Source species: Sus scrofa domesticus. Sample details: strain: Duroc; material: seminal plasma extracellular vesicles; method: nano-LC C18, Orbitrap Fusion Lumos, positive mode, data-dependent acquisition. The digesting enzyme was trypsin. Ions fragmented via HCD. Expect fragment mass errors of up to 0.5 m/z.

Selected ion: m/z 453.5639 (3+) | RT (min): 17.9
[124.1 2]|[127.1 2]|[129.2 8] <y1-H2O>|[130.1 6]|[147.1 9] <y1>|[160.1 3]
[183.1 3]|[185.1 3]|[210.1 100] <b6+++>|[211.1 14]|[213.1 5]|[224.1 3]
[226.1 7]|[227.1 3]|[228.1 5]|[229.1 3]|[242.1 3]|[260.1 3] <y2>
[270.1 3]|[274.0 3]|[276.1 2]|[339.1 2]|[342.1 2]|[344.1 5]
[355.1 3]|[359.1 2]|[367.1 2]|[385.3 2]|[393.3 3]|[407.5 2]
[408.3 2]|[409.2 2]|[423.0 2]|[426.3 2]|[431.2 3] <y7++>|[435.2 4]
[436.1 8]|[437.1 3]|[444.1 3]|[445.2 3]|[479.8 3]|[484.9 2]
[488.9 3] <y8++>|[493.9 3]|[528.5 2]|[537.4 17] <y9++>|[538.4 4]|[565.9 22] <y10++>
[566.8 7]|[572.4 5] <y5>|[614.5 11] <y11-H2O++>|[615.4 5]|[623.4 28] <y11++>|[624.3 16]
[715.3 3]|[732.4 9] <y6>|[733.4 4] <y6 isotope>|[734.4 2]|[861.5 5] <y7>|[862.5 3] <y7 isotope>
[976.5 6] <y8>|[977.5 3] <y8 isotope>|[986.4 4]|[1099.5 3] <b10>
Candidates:
1. IN[Deamidated]GPDEC[Carbamidomethyl]GRVIK (85%)
2. something unlisted (15%)
Modifications: deamidation on N2 and carbamidomethylation on C7
Chemical formula: C56H95N17O20S
Share of listed intensity explained: 58%
Bonds covered: 9 of 11
Precursor neutral mass: 1357.670 Da
Stretches of unproven order: G8-V10